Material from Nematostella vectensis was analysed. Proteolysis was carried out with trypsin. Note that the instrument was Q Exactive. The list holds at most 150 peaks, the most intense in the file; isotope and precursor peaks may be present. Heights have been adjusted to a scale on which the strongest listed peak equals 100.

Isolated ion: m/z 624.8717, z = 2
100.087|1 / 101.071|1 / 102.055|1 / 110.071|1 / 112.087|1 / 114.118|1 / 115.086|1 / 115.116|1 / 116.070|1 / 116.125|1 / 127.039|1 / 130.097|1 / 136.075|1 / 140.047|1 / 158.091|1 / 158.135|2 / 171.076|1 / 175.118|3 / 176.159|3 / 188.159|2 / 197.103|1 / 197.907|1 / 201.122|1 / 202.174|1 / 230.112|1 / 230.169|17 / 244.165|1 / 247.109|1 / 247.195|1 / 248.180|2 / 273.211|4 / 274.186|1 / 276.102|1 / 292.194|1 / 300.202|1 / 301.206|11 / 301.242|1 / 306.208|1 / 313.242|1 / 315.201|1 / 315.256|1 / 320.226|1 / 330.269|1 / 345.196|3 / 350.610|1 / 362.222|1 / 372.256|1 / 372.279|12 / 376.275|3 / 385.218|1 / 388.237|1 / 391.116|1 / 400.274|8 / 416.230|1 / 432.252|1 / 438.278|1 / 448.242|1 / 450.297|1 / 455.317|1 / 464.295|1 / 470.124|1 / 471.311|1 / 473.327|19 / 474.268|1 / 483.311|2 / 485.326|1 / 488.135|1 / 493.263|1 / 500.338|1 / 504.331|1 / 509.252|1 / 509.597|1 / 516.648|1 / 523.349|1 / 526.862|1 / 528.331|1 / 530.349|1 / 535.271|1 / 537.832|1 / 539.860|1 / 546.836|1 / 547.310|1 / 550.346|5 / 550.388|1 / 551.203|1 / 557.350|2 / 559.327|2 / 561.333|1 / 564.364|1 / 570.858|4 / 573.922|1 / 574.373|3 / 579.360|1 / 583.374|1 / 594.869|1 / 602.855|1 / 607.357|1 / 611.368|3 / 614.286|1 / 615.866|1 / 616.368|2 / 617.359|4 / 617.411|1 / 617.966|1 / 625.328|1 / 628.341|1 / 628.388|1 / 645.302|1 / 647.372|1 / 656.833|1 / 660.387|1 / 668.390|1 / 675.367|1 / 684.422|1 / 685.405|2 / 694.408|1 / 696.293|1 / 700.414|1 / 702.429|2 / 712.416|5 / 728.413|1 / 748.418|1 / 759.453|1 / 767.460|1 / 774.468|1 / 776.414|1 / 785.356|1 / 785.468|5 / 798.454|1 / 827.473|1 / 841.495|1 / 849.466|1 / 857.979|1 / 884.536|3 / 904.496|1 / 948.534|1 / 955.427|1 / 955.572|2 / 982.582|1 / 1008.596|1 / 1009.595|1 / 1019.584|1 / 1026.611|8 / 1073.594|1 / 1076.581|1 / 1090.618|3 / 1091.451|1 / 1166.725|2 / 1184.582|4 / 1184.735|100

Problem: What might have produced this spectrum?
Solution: (tmt)-AVM(ox)QTPK(tmt) (very strong)

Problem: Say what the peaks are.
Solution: 101.071 -> Imm-Q; 230.169 -> whole tag; 273.211 -> a1; 301.206 -> b1; 372.279 -> a2; 376.275 -> y1; 400.274 -> b2; 416.230 -> y5-H2O++; 455.317 -> y2-H2O; 473.327 -> y2; 483.311 -> b3-CH4SO; 547.310 -> b3; 557.350 -> y3-NH3; 574.373 -> y3; 611.368 -> b4-CH4SO; 615.866 -> prec-H2O++; 647.372 -> a4; 675.367 -> b4; 684.422 -> y4-H2O; 685.405 -> y4-NH3; 702.429 -> y4; 712.416 -> b5-CH4SO; 748.418 -> a5; 776.414 -> b5; 785.468 -> y5-CH4SO; 849.466 -> y5; 884.536 -> y6-CH4SO; 948.534 -> y6

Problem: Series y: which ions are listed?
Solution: y1, y2, y3, y4, y5 and y6.

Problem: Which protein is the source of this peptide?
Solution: Dynein heavy chain tail domain-containing protein (NEMVEDRAFT_v1g40874, A7SWB5), residues 83 to 89.

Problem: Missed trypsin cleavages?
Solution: Missed cleavages: none.